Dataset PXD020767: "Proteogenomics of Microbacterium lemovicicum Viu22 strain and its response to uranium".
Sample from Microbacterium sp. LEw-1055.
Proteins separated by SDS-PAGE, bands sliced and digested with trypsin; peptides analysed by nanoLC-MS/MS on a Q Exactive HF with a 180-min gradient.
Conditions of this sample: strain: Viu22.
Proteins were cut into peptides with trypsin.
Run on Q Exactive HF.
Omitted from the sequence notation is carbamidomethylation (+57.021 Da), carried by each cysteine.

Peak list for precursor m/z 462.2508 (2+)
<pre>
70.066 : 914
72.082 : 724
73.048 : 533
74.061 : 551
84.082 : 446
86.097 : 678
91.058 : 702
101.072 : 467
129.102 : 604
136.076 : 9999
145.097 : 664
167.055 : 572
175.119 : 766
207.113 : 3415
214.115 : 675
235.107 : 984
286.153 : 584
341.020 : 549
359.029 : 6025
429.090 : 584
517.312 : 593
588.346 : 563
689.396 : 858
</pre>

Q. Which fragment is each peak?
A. imm(T) (74.061), imm(L/I) (86.097), imm(Q) (101.072), imm(Y) (136.076), y1+ (175.119), a2+ (207.113), b2+ (235.107), y4+ (517.312), y5+ (588.346), y6+ (689.396)

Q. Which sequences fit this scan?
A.
  YATAQITR (99%)

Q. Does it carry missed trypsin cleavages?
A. None.